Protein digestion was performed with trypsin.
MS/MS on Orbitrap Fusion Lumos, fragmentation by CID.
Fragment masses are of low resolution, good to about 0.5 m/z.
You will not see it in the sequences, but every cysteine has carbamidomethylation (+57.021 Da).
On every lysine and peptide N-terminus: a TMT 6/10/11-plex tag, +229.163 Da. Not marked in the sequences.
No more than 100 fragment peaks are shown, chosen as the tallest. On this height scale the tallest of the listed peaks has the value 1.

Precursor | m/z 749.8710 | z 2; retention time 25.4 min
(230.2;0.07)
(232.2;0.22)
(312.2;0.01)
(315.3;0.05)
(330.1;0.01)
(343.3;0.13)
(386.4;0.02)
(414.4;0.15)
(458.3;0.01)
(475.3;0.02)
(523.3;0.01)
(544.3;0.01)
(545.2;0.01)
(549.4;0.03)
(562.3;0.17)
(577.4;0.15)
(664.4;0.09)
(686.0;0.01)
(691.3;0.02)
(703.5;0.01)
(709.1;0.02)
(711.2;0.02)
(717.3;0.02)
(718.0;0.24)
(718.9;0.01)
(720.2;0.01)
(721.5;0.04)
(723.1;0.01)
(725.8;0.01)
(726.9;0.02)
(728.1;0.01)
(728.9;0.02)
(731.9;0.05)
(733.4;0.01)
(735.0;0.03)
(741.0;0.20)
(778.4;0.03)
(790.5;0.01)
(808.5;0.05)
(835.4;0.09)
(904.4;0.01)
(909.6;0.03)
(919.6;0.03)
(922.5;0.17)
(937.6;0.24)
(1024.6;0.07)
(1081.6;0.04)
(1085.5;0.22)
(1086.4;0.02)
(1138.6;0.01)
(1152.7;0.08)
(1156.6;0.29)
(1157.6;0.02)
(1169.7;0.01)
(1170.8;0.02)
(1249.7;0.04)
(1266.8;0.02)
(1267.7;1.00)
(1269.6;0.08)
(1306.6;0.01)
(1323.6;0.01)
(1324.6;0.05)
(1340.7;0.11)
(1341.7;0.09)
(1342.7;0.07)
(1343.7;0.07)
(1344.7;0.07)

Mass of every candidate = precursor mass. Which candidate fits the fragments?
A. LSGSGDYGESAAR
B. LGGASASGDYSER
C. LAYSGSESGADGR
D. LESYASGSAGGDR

C
Compare the matched b and y ions: 4 for A, 5 for B, 21 for C and 8 for D.

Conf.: 99%
Labelled peaks:
- 1267.7: b11
- 1156.6: y12
- 937.6: b7
- 232.2: y2
- 1085.5: y11
- 741.0: precursor-H2O(2+)
- 922.5: y10
- 562.3: y6
- 577.4: b3
- 414.4: b2
- 343.3: b1
- 835.4: y9
- 664.4: b4
- 1152.7: b10
- 1024.6: b8
- 808.5: b6
- 315.3: a1
- 1324.6: b12
- 721.5: b5
- 1081.6: b9
- 1249.7: b11-H2O
- 549.4: a3
- 909.6: a7
- 919.6: b7-H2O
- 778.4: y8
- 1157.6: y12 isotope
- 691.3: y7
- 386.4: a2
- 475.3: y5
- 1086.4: y11 isotope